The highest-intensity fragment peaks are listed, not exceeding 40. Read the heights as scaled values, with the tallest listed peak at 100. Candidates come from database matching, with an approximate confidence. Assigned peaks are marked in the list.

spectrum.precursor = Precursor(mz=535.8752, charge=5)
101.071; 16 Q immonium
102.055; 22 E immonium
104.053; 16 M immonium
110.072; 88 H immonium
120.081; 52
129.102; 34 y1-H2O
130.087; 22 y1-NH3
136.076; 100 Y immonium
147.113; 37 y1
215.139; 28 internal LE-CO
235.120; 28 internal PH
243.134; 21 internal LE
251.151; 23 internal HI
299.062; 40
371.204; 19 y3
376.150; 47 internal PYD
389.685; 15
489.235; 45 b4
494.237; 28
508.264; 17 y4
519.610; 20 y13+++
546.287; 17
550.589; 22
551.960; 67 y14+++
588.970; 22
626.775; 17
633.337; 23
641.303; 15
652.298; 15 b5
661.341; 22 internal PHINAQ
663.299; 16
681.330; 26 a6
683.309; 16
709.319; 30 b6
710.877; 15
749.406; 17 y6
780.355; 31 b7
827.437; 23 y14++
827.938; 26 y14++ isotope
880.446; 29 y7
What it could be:
* LPYDYGALEPHINAQIMQLHHSK (0.99)
Mods: none; Chemical formula: C121H183N33O34S; Matched intensity: 74%; Cleavages seen: 11 of 22; Source protein: Superoxide dismutase [Mn], mitochondrial (SOD2, P04179); Protein positions: 31-53; Species: Homo sapiens; Measured neutral mass: 2674.340 Da

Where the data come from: The sample analysed here came from Homo sapiens. Sample details: method: Q Exactive, LC-MS/MS. Frag. method: HCD.